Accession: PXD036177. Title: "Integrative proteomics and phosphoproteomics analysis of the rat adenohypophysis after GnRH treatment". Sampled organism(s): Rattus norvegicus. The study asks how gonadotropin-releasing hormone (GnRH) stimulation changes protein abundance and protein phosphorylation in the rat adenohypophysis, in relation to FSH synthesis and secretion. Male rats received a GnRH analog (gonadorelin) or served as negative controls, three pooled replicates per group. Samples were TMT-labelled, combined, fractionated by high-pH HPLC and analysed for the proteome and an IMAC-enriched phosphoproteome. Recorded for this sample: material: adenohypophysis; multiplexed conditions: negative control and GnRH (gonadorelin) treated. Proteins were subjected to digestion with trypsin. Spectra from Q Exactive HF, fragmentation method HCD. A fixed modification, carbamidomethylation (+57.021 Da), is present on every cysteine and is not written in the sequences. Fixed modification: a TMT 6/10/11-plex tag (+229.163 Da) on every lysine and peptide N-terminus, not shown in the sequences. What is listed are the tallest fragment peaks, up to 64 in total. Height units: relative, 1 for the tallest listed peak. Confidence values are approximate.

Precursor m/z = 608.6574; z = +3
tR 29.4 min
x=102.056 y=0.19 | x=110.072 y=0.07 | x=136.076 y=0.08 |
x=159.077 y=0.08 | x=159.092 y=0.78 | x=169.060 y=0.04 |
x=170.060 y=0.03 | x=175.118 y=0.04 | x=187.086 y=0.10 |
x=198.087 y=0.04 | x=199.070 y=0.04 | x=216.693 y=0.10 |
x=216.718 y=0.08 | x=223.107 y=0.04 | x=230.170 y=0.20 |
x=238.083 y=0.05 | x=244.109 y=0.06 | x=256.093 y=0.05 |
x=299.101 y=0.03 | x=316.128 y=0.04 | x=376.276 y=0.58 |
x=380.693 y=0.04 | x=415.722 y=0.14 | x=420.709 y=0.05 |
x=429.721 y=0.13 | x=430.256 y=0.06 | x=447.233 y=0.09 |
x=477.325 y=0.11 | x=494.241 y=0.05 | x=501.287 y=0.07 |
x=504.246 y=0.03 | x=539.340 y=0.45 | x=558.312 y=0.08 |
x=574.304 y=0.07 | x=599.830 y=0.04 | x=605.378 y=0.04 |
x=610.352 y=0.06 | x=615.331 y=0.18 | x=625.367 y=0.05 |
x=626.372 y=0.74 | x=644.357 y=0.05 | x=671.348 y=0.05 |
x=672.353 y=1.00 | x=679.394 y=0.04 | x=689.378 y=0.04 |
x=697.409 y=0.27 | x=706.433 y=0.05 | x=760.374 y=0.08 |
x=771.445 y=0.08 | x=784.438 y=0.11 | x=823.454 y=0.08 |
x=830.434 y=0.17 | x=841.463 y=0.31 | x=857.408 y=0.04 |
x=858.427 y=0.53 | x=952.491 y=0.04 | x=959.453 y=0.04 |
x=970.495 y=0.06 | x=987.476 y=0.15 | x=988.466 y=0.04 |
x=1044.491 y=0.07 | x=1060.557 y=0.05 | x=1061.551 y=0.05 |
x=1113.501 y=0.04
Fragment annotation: 102.06 -> immonium E | 159.09 -> immonium W | 230.17 -> tag ion | 376.28 -> y1 | 477.33 -> y2 | 574.30 -> b4 | 605.38 -> y3 | 706.43 -> y4 | 760.37 -> b5
Leading candidate: GTEGWESAATQTK
Match probability: 99%
Modified residues: only the fixed ones
Molecular formula: C73[13C]8H128N18[15N]2O27
Calculated mass: 1822.9467 Da
Matched intensity: 24%
Cleavages seen: 6 of 12
Neutral mass: 1822.950 Da
Residues the ladder does not order: G1-G4, E6-A9